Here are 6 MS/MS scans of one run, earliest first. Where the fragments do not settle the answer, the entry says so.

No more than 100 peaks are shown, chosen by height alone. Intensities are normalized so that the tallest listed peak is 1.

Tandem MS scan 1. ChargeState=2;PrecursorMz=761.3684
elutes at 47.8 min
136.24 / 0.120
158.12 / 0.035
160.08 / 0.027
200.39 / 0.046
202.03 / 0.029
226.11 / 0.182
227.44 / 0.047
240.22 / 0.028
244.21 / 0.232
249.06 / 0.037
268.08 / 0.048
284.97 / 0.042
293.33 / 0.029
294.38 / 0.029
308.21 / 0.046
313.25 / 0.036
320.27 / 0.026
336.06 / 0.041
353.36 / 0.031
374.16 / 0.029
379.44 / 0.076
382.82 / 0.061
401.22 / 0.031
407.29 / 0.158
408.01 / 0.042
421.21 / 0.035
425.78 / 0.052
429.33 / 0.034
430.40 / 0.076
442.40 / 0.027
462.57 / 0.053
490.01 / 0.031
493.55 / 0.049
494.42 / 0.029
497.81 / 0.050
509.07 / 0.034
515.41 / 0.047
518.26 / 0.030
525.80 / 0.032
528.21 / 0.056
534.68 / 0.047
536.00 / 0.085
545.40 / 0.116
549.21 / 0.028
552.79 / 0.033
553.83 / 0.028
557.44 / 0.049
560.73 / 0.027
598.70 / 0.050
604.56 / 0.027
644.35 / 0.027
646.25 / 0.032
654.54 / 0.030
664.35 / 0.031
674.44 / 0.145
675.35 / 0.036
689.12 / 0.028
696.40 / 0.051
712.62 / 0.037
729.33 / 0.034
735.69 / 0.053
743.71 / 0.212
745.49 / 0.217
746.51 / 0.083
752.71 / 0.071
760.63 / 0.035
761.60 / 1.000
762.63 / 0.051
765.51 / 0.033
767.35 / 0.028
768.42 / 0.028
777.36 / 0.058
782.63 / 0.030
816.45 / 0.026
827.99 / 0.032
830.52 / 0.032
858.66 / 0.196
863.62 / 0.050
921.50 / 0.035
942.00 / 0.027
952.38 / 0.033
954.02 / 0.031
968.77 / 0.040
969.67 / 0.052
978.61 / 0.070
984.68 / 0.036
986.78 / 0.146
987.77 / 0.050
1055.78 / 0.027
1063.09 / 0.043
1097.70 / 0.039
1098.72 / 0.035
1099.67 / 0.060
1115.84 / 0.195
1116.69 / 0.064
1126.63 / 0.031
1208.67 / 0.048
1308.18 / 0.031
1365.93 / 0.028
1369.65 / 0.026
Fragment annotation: none
Call: unidentified

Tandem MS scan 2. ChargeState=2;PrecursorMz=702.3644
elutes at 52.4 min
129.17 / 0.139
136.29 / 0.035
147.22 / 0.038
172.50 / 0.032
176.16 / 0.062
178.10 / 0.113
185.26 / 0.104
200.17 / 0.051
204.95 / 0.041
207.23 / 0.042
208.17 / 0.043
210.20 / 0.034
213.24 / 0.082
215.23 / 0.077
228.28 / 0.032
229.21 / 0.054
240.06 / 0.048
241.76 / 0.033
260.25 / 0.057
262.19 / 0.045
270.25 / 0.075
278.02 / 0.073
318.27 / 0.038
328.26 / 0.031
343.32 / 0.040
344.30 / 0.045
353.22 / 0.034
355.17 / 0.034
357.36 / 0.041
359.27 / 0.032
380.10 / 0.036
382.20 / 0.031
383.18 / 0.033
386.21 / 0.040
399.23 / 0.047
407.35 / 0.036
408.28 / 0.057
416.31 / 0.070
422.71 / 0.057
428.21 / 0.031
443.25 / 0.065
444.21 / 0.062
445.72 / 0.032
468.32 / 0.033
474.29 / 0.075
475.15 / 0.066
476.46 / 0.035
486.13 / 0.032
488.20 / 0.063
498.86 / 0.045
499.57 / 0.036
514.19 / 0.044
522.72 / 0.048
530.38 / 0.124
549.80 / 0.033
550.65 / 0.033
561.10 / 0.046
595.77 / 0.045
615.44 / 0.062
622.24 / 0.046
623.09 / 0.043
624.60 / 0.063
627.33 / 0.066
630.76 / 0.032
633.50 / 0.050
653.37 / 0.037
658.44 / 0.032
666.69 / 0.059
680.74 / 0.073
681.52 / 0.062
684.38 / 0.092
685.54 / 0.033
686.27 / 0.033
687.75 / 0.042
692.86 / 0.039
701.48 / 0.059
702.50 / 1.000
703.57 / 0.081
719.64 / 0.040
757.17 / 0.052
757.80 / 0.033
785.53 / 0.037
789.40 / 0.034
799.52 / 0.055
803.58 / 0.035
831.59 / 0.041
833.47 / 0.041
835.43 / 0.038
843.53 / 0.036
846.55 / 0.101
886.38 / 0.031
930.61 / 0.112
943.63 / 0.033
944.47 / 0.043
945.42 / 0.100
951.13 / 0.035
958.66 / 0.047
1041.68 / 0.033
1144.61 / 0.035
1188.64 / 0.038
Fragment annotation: none
Call: not identified

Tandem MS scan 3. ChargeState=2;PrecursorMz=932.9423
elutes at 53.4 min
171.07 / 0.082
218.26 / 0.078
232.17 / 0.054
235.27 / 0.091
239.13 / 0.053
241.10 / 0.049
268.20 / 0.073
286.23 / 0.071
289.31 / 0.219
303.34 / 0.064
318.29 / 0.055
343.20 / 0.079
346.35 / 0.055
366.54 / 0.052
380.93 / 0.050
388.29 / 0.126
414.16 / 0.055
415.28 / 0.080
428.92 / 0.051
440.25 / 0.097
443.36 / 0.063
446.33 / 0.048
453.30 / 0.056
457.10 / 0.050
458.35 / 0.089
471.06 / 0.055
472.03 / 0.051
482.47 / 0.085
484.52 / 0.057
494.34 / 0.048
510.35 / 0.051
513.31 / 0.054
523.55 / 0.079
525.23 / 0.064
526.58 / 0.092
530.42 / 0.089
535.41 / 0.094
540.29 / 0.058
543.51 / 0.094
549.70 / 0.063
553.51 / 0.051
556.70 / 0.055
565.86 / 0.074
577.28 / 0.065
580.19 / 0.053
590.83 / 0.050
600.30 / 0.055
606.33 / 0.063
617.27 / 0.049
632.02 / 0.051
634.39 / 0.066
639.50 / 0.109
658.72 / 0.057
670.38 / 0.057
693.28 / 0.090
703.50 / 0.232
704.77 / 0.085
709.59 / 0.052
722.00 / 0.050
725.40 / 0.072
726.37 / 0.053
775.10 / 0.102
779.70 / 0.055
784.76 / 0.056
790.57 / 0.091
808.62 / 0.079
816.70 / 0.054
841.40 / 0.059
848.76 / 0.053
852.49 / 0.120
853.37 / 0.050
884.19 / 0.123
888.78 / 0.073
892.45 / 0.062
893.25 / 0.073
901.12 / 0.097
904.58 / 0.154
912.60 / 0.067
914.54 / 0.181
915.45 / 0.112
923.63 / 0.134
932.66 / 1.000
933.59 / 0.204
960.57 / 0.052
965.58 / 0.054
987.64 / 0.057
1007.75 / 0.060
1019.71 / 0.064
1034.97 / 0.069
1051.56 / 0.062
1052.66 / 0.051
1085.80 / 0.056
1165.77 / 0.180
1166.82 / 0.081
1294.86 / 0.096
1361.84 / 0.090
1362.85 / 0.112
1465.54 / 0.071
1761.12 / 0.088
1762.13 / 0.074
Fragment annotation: none
Call: no reliable match

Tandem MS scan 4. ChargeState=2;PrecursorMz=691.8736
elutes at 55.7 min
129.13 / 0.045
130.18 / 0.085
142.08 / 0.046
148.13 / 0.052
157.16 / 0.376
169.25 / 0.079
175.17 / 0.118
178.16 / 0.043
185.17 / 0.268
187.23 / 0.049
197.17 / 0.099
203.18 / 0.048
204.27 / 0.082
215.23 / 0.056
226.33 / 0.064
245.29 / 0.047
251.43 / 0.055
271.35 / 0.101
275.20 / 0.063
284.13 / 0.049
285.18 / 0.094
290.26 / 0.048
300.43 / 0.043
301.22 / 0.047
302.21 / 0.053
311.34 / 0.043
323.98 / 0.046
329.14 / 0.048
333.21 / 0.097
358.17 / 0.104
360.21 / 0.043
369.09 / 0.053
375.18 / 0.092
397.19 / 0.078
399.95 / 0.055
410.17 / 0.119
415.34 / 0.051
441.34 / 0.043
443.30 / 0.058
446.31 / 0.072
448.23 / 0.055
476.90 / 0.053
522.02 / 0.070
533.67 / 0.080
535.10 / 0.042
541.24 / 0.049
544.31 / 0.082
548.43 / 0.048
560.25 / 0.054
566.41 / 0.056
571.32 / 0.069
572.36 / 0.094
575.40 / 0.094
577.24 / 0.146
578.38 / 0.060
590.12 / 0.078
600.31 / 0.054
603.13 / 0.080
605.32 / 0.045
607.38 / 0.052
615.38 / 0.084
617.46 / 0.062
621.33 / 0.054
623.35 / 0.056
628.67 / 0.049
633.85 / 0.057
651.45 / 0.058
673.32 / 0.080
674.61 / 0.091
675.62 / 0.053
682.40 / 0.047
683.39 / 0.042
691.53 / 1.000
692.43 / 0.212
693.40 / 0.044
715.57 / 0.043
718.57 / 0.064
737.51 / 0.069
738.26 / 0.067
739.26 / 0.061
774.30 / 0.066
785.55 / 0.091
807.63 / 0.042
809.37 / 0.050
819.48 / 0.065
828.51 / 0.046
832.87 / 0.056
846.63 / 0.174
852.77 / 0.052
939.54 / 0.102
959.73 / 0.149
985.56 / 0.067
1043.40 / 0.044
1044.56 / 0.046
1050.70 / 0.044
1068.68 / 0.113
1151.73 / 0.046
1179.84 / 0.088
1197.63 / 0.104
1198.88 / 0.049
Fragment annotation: none
Call: no reliable match

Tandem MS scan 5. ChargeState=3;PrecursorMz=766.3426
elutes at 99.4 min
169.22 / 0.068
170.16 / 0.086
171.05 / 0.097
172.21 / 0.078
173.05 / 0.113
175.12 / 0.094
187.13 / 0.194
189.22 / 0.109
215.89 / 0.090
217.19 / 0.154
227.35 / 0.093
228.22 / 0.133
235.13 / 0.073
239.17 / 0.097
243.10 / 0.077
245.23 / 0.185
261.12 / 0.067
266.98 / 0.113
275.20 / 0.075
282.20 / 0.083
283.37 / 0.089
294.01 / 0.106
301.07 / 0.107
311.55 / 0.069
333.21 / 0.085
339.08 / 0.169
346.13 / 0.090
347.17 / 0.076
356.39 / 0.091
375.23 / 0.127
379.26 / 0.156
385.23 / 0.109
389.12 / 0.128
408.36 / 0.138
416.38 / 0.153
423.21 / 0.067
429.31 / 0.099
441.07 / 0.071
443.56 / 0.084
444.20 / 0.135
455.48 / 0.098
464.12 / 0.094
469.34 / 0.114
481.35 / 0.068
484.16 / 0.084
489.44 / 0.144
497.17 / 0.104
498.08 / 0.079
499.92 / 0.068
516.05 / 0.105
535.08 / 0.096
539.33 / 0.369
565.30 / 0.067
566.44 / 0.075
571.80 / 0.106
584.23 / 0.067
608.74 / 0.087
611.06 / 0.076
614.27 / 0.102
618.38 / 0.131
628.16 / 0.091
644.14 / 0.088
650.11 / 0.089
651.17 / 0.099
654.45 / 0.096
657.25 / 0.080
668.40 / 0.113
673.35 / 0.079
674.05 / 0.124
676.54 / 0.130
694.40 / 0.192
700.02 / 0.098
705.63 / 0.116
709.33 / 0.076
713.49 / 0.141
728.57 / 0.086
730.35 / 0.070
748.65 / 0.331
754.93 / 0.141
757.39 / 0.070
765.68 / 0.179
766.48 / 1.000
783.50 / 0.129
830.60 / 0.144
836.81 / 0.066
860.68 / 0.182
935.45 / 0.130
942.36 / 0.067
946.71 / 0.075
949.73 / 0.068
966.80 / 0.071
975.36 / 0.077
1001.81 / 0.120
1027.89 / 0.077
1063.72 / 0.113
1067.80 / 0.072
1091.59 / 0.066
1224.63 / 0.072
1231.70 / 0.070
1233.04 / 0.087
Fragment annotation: none
Call: no peptide assigned

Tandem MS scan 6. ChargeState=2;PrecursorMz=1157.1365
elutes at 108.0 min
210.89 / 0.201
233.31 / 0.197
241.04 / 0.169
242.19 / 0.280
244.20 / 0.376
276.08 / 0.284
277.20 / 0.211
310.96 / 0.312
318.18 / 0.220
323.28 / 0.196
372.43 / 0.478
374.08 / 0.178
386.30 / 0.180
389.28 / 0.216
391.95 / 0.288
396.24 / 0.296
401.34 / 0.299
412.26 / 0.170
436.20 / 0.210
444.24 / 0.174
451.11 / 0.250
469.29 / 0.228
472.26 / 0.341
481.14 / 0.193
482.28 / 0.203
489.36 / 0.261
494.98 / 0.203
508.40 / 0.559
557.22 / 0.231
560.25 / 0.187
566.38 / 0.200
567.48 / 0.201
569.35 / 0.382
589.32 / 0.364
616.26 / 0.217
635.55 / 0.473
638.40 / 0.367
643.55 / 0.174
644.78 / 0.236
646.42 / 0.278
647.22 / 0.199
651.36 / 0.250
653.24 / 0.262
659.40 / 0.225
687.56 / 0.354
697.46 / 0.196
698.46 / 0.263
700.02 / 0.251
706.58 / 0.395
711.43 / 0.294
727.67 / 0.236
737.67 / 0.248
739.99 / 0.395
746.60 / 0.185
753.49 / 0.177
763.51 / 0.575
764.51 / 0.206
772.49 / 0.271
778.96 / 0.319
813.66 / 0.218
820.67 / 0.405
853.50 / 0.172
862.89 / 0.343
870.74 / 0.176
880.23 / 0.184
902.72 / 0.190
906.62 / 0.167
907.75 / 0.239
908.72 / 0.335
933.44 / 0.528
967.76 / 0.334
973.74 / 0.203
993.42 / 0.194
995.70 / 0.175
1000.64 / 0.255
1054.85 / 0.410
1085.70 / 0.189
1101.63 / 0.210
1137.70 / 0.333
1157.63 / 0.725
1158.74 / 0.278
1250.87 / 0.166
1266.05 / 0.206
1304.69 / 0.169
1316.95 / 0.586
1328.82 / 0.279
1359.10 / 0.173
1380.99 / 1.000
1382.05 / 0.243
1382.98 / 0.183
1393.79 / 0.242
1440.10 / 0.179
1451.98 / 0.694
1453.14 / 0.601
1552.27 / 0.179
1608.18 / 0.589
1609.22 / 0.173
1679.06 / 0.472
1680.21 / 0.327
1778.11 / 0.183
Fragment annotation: y2 +PK (244.20); y10 (908.72); y14 (1380.99); y15 +A (1451.98); y17 +GV (1608.18); y18 +A (1679.06); y19 +V (1778.11); b3 +FIG (318.18); b6 +FAV (635.55); b7 +A (706.58); b8 +G (763.51); b9 +V (862.89); b10 +A (933.44); y6-NH3 (567.48); a2 (233.31); b8 isotope (764.51); y14 isotope (1382.05); y15 isotope (1453.14); y17 isotope (1609.22); y18 isotope (1680.21)
Call: FIGFAVAGVAPEVM(ox)GIGPVAAVPK
Certainty: very likely, 90%
Modifications: oxidation on M14; Explained intensity: 28%

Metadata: Protein digestion was performed with trypsin. Fragmentation: HCD. Fragments were measured at unit resolution, so match them within 0.5 m/z.